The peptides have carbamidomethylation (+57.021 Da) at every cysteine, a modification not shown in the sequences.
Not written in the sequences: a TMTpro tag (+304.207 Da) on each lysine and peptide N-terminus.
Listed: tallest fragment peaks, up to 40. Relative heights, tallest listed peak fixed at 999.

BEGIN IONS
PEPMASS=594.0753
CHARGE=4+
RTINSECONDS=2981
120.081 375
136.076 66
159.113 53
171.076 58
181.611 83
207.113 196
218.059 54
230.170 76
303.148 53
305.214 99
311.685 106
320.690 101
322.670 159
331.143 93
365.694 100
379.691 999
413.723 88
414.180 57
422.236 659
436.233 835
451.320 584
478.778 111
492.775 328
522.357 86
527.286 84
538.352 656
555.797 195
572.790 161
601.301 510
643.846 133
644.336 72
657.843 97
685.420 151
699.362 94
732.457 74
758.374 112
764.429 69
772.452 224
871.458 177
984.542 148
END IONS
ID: SHDNIICGITSVSFSK
P(correct): 99%
Runners-up: n/a
Modifications: only the fixed ones | Calculated monoisotopic mass: 2372.2655 Da | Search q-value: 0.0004 | Source protein: Guanine nucleotide-binding protein G(I)/G(S)/G(T) subunit beta-1 (GNB1, P62873) | Organism: Homo sapiens | Neutral mass: 2372.272 Da | Peptide ends: one end was not made by the enzyme | Order taken from the database: S1-D3, T10-V12
Marked peaks:
451.32  y1
538.35  y2
685.42  y3
772.45  y4
644.34  b3
322.67  b3^2+
758.37  b4
379.69  b4^2+
871.46  b5
436.23  b5^2+
984.54  b6
492.78  b6^2+
572.79  b7^2+
601.30  b8^2+
657.84  b9^2+
699.36  b10-H2O^2+
218.06  CG internal
331.14  ICG internal
120.08  immonium F
305.21  cleaved tag

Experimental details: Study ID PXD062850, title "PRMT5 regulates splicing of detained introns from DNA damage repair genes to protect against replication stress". Organism: Homo sapiens. Digestion was done with trypsin. Spectra were recorded on Orbitrap Eclipse using HCD fragmentation.